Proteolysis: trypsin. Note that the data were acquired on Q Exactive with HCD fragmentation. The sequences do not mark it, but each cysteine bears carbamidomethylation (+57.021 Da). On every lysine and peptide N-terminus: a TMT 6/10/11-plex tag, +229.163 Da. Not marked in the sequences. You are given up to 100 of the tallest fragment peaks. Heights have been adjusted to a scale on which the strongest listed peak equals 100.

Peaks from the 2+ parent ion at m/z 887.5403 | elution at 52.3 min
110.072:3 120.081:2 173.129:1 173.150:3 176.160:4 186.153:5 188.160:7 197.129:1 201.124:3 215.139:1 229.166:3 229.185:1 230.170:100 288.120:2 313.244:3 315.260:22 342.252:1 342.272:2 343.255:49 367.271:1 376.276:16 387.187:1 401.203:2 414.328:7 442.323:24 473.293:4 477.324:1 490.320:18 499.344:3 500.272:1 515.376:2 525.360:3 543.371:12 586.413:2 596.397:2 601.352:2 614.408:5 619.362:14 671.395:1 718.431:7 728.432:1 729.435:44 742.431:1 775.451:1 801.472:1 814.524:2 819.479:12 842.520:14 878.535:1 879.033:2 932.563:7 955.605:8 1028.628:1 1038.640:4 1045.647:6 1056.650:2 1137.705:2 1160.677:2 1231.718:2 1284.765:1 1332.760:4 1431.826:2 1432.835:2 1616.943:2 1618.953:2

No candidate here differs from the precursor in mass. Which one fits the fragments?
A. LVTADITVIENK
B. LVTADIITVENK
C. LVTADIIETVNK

LVTADIITVENK, candidate B. Matches (b and y ions) = 16 for A, 20 for B and 17 for C.

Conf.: very high
Assignments: y1 = 376.28 | y2 = 490.32 | y3 = 619.36 | y4 = 718.43 | y5 = 819.48 | y6 = 932.56 | y7 = 1045.65 | y8 = 1160.68 | y9 = 1231.72 | y10 = 1332.76 | y11 = 1431.83 | b1 = 343.26 | b2 = 442.32 | b3 = 543.37 | b4 = 614.41 | b5 = 729.44 | b6 = 842.52 | b7 = 955.61 | b8 = 1056.65 | b10 = 1284.77 | y2-NH3 = 473.29 | y3-H2O = 601.35 | y5-H2O = 801.47 | y7-NH3 = 1028.63 | b3-H2O = 525.36 | b4-H2O = 596.40 | b8-H2O = 1038.64 | b9-H2O = 1137.71 | a1 = 315.26 | a2 = 414.33 | a3 = 515.38 | a4 = 586.41 | a6 = 814.52 | precursor-H2O++ = 878.54 | precursor-NH3++ = 879.03 | int. VT-CO = 173.13 | int. IT-H2O = 197.13 | int. VT = 201.12 | int. IT = 215.14 | int. TAD = 288.12 | int. VTAD = 387.19 | int. TADI = 401.20 | cleaved tag = 230.17 | y11 13C = 1432.84